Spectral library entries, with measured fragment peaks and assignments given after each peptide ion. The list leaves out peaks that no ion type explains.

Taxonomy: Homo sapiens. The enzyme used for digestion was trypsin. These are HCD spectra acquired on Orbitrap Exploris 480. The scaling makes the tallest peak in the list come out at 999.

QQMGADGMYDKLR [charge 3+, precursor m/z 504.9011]
136.0756	999	imm. Y
158.0921	154	y1-NH3+
175.1189	920	y1+
239.1146	257	b2-H2O+
240.0979	288	b2-NH3+
244.0929	151	internal-GAD
288.2032	592	y2+
416.2973	332	y3+
441.7289	203	y7++
498.2163	139	b5-H2O+
499.2405	269	y8++
534.7566	149	y9++
563.2678	314	y10++
670.2619	268	b7-H2O+
694.3787	838	y5+
825.4280	140	y6+
882.4474	301	y7+
997.4749	225	y8+
Match confidence: almost certain

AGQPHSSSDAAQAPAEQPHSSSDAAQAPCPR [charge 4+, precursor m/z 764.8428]
169.0963	117	internal-AP
200.1034	185	internal-AQ
225.0982	77	internal-HS
235.1200	120	internal-PH
257.1252	107	b3+
298.1403	116	internal-PAE
426.1967	316	internal-PAEQ
434.1821	112	b9++
455.7099	94	y9-H2O++
469.7026	170	b10++
472.2305	371	y4+
491.2320	126	b5+
505.2206	182	b11++
543.2704	214	y5+
569.2509	156	b12++
671.3374	121	y6+
712.3234	221	y14++
712.8300	284	y14++ M+1
753.3265	87	b16++
813.4031	135	y8+
867.3698	157	b9+
924.9171	999	y18++
938.3902	421	b10+
960.4477	266	y19++
1009.4344	364	b11+
1015.4597	94	y10+
1102.4963	143	y11+
1189.5197	192	y12+
1208.5360	176	b13+
1423.6316	431	y14+
Match confidence: almost certain

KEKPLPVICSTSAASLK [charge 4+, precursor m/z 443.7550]
129.1025	999	y1-H2O+
130.0863	240	y1-NH3+
147.1131	503	y1+
201.1234	349	y4-NH3++
212.1036	101	internal-SAA-H2O
230.1130	164	internal-SAA
240.1341	154	b2-H2O+
258.1468	92	b2+
260.1977	258	y2+
310.2124	94	internal-LPV
347.2291	389	y3+
386.2419	85	b3+
396.7531	393	b7++
418.2658	573	y4+
453.2960	198	b8++
468.2831	101	internal-EKPL
489.3050	511	y5+
504.7983	116	b9++
539.3077	128	b10-H2O++
576.3366	487	y6+
596.3802	183	b5+
792.4971	232	b7+
905.5800	79	b8+
Match confidence: almost certain

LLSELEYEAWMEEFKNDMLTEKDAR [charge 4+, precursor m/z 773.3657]
120.0807	302	imm. F
136.0756	348	imm. Y
159.0918	318	imm. W
175.1190	208	y1+
187.0720	73	internal-DA
189.0872	208	internal-SE-CO
199.1804	999	a2+
201.1239	154	internal-LS
215.1387	182	internal-LT
217.0816	473	internal-SE
227.1749	334	b2+
243.1340	246	internal-EL
246.1559	545	y2+
265.1198	129	internal-EY-CO
293.1129	136	internal-EY
312.1581	85	internal-LSE-H2O
330.1645	249	internal-LSE
364.1528	80	internal-YEA
489.2847	116	y4+
618.3259	94	y5+
719.3668	235	y6+
734.3729	86	y12++
798.8959	100	y13++
832.4366	142	y7+
863.4122	208	y14++
928.9258	272	y15++
963.4966	136	y8+
1021.9681	215	y16++
1057.4958	311	y17++
1122.0115	195	y18++
1192.5602	177	y10+
1203.5424	365	y19++
1268.0725	172	y20++
1320.6808	91	y11+
1324.6006	115	y21++
Match confidence: almost certain